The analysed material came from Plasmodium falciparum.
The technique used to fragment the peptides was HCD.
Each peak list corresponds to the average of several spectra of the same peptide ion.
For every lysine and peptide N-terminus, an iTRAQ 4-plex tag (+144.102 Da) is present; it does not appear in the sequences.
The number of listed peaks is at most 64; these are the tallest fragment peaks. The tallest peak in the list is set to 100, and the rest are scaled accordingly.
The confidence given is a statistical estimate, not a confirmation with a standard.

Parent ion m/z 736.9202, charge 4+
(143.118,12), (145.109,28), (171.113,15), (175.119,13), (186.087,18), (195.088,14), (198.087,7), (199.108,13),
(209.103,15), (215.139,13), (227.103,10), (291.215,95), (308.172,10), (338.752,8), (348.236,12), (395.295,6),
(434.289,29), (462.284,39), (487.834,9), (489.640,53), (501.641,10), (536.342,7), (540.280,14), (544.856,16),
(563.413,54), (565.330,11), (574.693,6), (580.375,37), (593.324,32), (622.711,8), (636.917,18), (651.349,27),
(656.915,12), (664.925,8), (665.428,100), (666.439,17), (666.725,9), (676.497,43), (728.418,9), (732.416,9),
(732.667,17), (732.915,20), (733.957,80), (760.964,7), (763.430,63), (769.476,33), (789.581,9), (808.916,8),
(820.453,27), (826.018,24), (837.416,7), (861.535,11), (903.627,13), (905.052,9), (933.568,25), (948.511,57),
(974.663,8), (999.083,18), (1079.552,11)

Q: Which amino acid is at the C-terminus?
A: K, lysine.

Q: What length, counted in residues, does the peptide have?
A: Length: 25 residues.

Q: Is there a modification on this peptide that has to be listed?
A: Negative.

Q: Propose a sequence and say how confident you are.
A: LGFMGLGQMGSALAHGIANANIIKK, probability 99%

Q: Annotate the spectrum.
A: y1 (291.215) | y2 (563.413) | y3 (676.497) | y3++ (338.752) | y4 (789.581) | y4++ (395.295) | y5 (903.627) | y6 (974.663) | y6++ (487.834) | y7++ (544.856) | y8++ (580.375) | y9++ (636.917) | y10++ (665.428) | y11++ (733.957) | y11+++ (489.640) | y12++ (769.476) | y13++ (826.018) | y14++ (861.535) | y14+++ (574.693) | y15++ (905.052) | y16++ (933.568) | y16+++ (622.711) | y17++ (999.083) | b3 (462.284) | b4 (593.324) | b6 (763.430) | b7 (820.453) | b8 (948.511) | b9 (1079.552) | y7-NH3++ (536.342) | y10-NH3++ (656.915) | y12-NH3++ (760.964) | a3 (434.289) | a4 (565.330) | p-H2O++++ (732.416) | p-NH3++++ (732.667) | int GL-CO (143.118) | int GL (171.113) | int GQ (186.087) | int HG (195.088) | int AH (209.103) | int HGI (308.172) | whole tag (145.109) | p-NH3++++ isotope (732.915)